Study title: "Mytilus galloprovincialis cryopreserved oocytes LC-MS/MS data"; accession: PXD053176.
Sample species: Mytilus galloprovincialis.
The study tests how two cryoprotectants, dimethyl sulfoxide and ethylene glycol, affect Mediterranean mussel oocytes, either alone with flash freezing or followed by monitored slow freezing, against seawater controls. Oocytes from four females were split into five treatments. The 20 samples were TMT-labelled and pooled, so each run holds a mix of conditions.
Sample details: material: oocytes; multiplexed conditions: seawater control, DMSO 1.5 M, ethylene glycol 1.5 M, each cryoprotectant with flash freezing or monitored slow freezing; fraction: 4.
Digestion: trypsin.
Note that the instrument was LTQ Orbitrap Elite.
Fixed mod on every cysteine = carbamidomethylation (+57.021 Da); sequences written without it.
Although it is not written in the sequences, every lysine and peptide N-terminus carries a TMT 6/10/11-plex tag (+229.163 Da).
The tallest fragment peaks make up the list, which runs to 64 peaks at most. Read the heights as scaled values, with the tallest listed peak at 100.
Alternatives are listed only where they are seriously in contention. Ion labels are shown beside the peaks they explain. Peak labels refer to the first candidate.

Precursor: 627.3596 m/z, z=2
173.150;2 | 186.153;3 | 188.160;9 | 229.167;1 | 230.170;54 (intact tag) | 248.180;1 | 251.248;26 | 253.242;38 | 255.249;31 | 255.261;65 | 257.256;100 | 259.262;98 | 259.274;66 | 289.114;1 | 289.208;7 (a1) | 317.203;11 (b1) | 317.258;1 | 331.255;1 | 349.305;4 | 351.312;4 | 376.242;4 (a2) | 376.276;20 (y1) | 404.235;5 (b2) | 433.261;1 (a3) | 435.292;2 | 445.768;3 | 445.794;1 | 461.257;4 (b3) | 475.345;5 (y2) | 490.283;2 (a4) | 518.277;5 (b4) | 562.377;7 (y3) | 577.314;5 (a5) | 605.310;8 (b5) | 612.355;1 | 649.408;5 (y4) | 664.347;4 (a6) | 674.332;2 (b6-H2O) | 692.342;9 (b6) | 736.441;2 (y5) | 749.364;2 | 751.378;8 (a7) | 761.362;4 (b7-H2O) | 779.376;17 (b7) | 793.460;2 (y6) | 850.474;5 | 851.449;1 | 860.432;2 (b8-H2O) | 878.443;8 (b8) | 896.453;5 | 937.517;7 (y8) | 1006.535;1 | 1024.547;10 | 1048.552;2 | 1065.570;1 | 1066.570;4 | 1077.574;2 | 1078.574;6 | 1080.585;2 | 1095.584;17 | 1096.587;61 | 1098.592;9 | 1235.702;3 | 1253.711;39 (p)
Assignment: SSGGSSSVK
Probability: 0.99
PTMs: only the fixed ones
Calculated monoisotopic mass: 1252.7029 Da
Error: +1.4 ppm
Bond coverage: 8 of 8
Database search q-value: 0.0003
From protein: Keratin, type II cytoskeletal 1 (KRT1, P04264)
Protein positions: 625-633
Neutral mass: 1252.705 Da
Order taken from the database: none